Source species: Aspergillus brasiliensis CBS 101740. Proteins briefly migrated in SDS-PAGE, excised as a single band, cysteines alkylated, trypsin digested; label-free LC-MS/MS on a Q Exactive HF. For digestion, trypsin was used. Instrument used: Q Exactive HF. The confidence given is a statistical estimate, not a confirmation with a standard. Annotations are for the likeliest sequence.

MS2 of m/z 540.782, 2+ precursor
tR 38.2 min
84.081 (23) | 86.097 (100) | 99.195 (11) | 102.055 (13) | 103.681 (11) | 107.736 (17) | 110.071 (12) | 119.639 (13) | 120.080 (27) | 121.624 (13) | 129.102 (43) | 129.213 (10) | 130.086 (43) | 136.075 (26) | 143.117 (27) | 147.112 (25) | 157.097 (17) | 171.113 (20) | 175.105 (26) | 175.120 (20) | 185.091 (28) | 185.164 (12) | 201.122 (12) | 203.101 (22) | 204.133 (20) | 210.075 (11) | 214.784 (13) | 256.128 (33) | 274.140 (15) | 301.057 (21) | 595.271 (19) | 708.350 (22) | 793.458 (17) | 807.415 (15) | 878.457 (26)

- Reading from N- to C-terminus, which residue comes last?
  Lysine, symbol K.

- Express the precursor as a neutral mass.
  1079.549 Da; that is (m/z − 1.00728) times 2.

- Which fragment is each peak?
  - y1 +K, 147.112
- y2 +G, 204.133
- y5 +FDE, 595.271
- y6 +L, 708.350
- y7 +V, 807.415
- y8 +A, 878.457
- b2 +TT, 203.101
- b3 +A, 274.140
- y1-H2O, 129.102
- y1-NH3, 130.086
- b2-H2O, 185.091
- b3-H2O, 256.128
- a2, 175.105
- int. AV-CO, 143.117
- int. AV, 171.113
- imm K-NH3, 84.081
- imm L/I, 86.097
- imm E, 102.055
- imm F, 120.080

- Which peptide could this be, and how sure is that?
  TTAVLFDEGK (near certain)

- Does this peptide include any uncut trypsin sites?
  No, none.

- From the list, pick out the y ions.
  y1, y2, y5, y6, y7 and y8.

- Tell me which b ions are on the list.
  b2 and b3.